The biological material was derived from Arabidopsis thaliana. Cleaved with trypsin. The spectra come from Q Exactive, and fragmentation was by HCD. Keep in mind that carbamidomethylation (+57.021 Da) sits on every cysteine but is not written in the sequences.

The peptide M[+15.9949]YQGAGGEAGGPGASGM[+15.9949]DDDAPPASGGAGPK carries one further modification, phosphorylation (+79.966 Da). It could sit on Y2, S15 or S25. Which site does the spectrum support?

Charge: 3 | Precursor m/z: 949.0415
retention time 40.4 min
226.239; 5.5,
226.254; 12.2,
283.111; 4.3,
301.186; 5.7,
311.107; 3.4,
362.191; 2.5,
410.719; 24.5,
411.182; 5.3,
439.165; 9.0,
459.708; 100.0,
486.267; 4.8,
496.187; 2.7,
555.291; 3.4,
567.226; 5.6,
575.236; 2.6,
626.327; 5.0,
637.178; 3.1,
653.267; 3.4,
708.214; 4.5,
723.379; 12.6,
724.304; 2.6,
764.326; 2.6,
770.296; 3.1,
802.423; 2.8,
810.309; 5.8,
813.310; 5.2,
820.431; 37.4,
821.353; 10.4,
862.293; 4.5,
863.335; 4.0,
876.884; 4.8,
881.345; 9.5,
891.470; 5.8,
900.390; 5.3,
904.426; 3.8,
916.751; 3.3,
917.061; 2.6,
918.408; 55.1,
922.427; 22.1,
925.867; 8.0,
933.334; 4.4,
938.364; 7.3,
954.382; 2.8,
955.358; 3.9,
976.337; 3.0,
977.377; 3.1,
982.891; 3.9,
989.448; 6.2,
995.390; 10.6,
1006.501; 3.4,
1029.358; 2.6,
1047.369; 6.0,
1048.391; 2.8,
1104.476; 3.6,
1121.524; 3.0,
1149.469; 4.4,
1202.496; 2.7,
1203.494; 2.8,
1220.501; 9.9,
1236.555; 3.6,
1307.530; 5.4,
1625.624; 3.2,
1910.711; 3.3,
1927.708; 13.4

It is on S25, making the peptide M[+15.9949]YQGAGGEAGGPGASGM[+15.9949]DDDAPPAS[+79.9663]GGAGPK. The assignment to S25 agrees with y(10)++ at 459.708, y(10) at 918.408 and b(21) at 1927.708, while the assignment to S15 does not. The site that agrees with y(10)++ at 459.708, y(10) at 918.408 and b(21) at 1927.708 is S25 and not Y2.

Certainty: confident, 99%
What each peak is:
m/z 459.708: y(10)++
m/z 918.408: y(10)
m/z 820.431: y(10)-H3PO4
m/z 410.719: y(10)-H3PO4++
m/z 1927.708: b(21)
m/z 723.379: y(9)-H3PO4
m/z 995.390: b(11)
m/z 821.353: y(9)
m/z 1220.501: b(14)
m/z 881.345: b(9)
m/z 439.165: b(3)
m/z 925.867: y(20)++
m/z 938.364: b(10)
m/z 989.448: y(11)
m/z 810.309: b(8)
m/z 891.470: y(11)-H3PO4
m/z 301.186: y(3)
m/z 567.226: b(5)
m/z 1307.530: b(15)
m/z 900.390: y(10)-H2O
m/z 411.182: y(9)++
m/z 813.310: y(17)++
m/z 626.327: y(8)-H3PO4
m/z 876.884: y(20)-H3PO4++
m/z 486.267: y(6)
m/z 1149.469: b(13)
m/z 283.111: a(2)
m/z 863.335: b(9)-H2O
m/z 982.891: y(22)++
m/z 1236.555: y(14)-H3PO4
m/z 1104.476: y(12)
m/z 555.291: y(7)-H3PO4
m/z 653.267: y(7)
m/z 311.107: b(2)
m/z 1006.501: y(12)-H3PO4
m/z 1625.624: y(17)
m/z 977.377: b(11)-H2O
m/z 1121.524: y(13)-H3PO4
m/z 954.382: y(21)++
m/z 1203.494: b(14)-H2O isotope
m/z 1202.496: b(14)-H2O
m/z 496.187: b(4)
m/z 724.304: y(8)
m/z 764.326: y(17)-H3PO4++
m/z 362.191: y(9)-H3PO4++